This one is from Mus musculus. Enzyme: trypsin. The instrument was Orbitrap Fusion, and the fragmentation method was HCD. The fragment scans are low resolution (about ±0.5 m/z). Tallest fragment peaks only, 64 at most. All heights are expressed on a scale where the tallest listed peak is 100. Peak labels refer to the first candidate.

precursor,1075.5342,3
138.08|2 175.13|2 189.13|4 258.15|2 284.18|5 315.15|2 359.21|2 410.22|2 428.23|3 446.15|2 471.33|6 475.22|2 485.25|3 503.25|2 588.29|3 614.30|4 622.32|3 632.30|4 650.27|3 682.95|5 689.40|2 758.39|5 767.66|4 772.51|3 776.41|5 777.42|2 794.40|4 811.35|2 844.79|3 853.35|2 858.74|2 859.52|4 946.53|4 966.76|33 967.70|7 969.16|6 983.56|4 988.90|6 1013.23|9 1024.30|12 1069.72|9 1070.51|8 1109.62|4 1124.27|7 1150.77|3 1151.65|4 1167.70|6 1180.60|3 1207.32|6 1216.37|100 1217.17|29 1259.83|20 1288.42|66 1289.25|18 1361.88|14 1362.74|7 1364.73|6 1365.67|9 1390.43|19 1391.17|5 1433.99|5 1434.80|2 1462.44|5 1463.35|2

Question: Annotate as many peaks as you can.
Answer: y23++ (1216.37) | y25++ (1288.42) | y18++ (966.76) | y24++ (1259.83) | y27++ (1390.43) | y26++ (1361.88) | y19++ (1024.30) | precursor-H2O+++ (1069.72) | y30+++ (1013.23) | y21++ (1124.27) | y4+ (471.33) | y13+ (1364.73) | y22++ (1167.70) | b3-H2O+ (284.18) | b9-H2O+ (776.41) | y28++ (1433.99) | b7-H2O+ (632.30) | y9+ (946.53) | y10+ (1109.62) | b9+ (794.40) | y8+ (859.52) | b2+ (189.13) | b6-H2O+ (485.25) | b5-H2O+ (428.23) | y7+ (772.51) | a7+ (622.32) | b7+ (650.27) | y11+ (1180.60) | y1+ (175.13) | b9-H2O+ 13C (777.42) | b8-H2O+ (689.40) | b4+ (359.21) | b5+ (446.15) | b6+ (503.25)

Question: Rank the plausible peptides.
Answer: TSLGSGFGSPSVTDSRPLNPSAYSSSTLPAQR (very strong)

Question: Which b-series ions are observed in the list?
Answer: b2, b4, b5, b6, b7 and b9.